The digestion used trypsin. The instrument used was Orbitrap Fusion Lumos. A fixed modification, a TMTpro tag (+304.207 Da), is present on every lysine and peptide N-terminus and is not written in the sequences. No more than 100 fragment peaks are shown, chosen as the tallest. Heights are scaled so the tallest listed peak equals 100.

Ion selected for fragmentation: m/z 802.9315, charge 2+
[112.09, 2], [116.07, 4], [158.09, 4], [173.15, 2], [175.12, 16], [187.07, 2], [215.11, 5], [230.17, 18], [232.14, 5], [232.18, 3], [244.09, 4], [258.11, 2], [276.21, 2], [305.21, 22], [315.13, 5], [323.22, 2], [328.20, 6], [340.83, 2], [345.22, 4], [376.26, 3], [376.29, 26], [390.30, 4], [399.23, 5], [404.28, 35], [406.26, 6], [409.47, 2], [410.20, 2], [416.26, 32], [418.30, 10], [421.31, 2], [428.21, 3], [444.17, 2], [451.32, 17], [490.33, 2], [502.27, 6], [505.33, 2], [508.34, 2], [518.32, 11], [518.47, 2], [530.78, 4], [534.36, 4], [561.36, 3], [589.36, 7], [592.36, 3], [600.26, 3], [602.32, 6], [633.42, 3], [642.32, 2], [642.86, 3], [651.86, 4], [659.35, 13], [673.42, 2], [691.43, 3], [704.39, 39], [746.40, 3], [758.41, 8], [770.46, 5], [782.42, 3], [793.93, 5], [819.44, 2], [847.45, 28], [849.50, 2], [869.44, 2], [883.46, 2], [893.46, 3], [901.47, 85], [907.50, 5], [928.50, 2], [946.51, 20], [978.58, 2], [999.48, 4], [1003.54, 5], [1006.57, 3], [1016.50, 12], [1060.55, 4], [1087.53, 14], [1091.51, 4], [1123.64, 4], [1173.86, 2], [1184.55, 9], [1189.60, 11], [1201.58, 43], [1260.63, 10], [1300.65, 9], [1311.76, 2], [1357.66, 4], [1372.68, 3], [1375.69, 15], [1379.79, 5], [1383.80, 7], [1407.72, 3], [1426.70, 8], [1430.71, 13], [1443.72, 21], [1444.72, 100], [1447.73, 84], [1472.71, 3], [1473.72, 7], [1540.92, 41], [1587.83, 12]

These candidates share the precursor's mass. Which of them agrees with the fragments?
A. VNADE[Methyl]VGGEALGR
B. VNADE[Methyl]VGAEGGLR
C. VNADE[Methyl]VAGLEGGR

Choice A, VNADE[Methyl]VGGEALGR. Series b and y, matched ions: 21 for A, 17 for B and 14 for C.

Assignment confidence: 90%
Interpreted peaks: y1 = 175.12, y2 = 232.14, y3 = 345.22, y4 = 416.26, y6 = 602.32, y7 = 659.35, y8 = 758.41, y9 = 901.47, y10 = 1016.50, y11 = 1087.53, y12 = 1201.58, b1 = 404.28, b2 = 518.32, b3 = 589.36, b4 = 704.39, b5 = 847.45, b6 = 946.51, b7 = 1003.54, b8 = 1060.55, b9 = 1189.60, b10 = 1260.63, y1-17 = 158.09, y2-17 = 215.11, y3-17 = 328.20, y4-17 = 399.23, y7-17 = 642.32, y9-18 = 883.46, y10-17 = 999.48, y12-17 = 1184.55, b6-18 = 928.50, a1 = 376.29, a2 = 490.33, a3 = 561.36, precursor-18^2 = 793.93, internal AD = 187.07, internal GGE = 244.09, internal GEA = 258.11, internal GGEA = 315.13, internal NADE[Methyl] = 444.17, imm. R-17 = 112.09, cleaved tag = 305.21